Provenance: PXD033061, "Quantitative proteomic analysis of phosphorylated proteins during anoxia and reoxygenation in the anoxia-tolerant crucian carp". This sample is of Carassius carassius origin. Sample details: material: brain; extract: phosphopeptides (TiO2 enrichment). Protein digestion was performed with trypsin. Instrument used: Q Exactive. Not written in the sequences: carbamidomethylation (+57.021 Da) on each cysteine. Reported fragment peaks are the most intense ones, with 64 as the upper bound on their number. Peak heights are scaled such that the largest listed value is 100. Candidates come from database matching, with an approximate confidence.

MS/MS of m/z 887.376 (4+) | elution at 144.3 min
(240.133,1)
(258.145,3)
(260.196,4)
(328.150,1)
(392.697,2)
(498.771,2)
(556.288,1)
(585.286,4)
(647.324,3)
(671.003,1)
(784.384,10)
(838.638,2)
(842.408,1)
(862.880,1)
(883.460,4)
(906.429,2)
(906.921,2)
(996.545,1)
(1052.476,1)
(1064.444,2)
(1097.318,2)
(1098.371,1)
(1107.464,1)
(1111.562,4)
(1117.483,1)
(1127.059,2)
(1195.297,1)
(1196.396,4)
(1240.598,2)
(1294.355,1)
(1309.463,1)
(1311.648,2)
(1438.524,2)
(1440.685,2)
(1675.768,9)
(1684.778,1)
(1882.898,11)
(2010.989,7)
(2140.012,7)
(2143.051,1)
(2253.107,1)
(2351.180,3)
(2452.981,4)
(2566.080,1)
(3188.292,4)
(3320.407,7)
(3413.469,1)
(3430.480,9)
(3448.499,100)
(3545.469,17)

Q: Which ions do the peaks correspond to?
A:
1882.898  y16
784.384  y6
3320.407  y28-H3PO4
2140.012  y18
2010.989  y17
1196.396  b10-H3PO4
260.196  y2
2452.981  b21-H3PO4
883.460  y7
1111.562  y9
647.324  y5
1311.648  y11
1127.059  y19^2
1097.318  b9-H3PO4
1440.685  y12
498.771  y8^2
1438.524  b12-H3PO4
392.697  y6^2
1240.598  y10
906.429  y15^2
2566.080  b22-H3PO4
2253.107  y19
862.880  p-H3PO4^4
556.288  y9^2
1195.297  b9
1309.463  b11-H3PO4
996.545  y8
671.003  y17^3
1294.355  b10

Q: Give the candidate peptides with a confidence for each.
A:
* KS[+79.9663]DS[+79.9663]EEEDDVIEKAELEEAEDLVHEEELK [99%]

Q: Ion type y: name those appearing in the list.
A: y2, y5, y6, y7, y8, y9, y10, y11, y12, y15, y16, y17, y18 and y19.

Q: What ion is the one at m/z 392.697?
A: m/z 392.697 is y6^2: the last 6 residues (HEEELK), charge 2+.

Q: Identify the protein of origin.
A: LOW QUALITY PROTEIN: microtubule-associated protein 1A-like (LOC113106275, A0A6P6PRR7, Carassius auratus), residues 861 to 889.

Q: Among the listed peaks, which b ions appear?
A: b9 and b10.